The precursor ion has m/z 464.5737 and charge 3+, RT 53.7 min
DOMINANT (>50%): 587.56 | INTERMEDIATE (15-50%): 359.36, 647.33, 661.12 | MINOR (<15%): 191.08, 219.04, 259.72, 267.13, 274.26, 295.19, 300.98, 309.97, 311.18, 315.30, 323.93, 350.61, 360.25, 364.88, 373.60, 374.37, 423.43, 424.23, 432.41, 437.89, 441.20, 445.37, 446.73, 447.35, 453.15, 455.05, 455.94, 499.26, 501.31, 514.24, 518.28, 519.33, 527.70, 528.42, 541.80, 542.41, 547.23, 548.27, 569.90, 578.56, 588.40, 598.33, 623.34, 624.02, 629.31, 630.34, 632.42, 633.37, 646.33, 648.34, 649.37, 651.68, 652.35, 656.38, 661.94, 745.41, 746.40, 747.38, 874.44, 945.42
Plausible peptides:
  AFGRDVVEAHYK [almost certain]
PTMs: none
Calculated mass: 1390.6993 Da
Mass error: -0.1 ppm
Intensity explained: 62%
Bonds covered: 9 of 11
Peak annotations: 447.35 (y3), 518.28 (y4), 259.72 (y4++), 647.33 (y5), 746.40 (y6), 423.43 (y7++), 587.56 (y10++), 661.12 (y11++), 219.04 (b2), 547.23 (b5), 274.26 (b5++), 646.33 (b6), 745.41 (b7), 874.44 (b8), 437.89 (b8++), 541.80 (b10++), 623.34 (b11++), 191.08 (a2), 373.60 (y6++ or b7++), 519.33 (y4 isotope), 548.27 (b5 isotope), 648.34 (y5 isotope), 747.38 (y6 isotope)

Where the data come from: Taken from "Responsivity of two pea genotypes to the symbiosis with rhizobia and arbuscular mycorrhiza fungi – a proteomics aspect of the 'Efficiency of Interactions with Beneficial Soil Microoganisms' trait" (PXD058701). Species: Lathyrus oleraceus. Roots ground frozen, phenol extraction with methanol/ammonium acetate precipitation, TCEP/iodoacetamide, trypsin digestion, C18 stage-tip cleanup; label-free nanoLC (PepMap C18) DDA on LTQ-Orbitrap XL. enzyme=trypsin. MS/MS fragmentation: CID. Low-resolution MS/MS; allow 0.5 m/z on fragment masses.